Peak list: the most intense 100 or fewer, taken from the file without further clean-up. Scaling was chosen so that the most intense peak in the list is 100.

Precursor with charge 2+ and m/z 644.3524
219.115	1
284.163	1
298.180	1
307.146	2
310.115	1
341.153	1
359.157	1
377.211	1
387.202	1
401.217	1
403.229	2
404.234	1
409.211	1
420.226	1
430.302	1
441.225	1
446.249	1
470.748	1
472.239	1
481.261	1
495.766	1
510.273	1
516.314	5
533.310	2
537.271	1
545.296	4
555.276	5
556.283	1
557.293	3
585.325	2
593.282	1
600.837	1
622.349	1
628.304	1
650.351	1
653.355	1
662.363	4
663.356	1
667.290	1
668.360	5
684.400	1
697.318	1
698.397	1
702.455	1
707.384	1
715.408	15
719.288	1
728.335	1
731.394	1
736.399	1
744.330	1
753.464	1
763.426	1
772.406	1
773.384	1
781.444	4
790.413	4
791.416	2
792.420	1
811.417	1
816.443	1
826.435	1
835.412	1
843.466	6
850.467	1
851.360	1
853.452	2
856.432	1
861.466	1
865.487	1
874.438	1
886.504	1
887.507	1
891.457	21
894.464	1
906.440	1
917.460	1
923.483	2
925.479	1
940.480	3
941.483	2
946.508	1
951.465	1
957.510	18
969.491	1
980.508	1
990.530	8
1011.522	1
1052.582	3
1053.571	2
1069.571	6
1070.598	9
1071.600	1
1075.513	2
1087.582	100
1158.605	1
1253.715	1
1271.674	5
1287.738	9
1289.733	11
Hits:
1. SIPVTQELIC[Carbamidomethyl]K: secure
Precursor mass error: -0.1 ppm | Backbone bonds with an ion: 9 of 10 | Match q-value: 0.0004 | Species: Mus musculus | Residues whose order the peaks leave open: C10-K11
Interpreted peaks: 298.180 (b3); 307.146 (y2); 359.157 (internal-TQE); 387.202 (y6-NH3²⁺); 420.226 (y3); 472.239 (internal-TQEL); 495.766 (y8²⁺); 533.310 (y4); 555.276 (internal-PVTQE); 556.283 (internal-PVTQE iso1); 600.837 (y10²⁺); 662.363 (y5); 668.360 (internal-PVTQEL); 772.406 (y6-H2O); 773.384 (y6-NH3); 790.413 (y6); 791.416 (y6 iso1); 792.420 (y6 iso2); 850.467 (b8-H2O); 874.438 (y7-NH3); 891.457 (y7); 990.530 (y8); 1069.571 (y9-H2O); 1087.582 (y9)
Apparently also in the isolation window: AFLNQAQIEVR (2+, m/z 644.85): 219.115 (b2); 403.229 (y3); 516.314 (y4); 715.408 (y6); 843.466 (y7); 957.510 (y8); 1070.598 (y9)

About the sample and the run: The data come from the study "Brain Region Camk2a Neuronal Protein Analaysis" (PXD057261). organism=Mus musculus. The sample: extract: BONCAT-labelled protein enrichment (DBCO beads). Enzyme: trypsin. The instrument in this experiment was timsTOF Pro.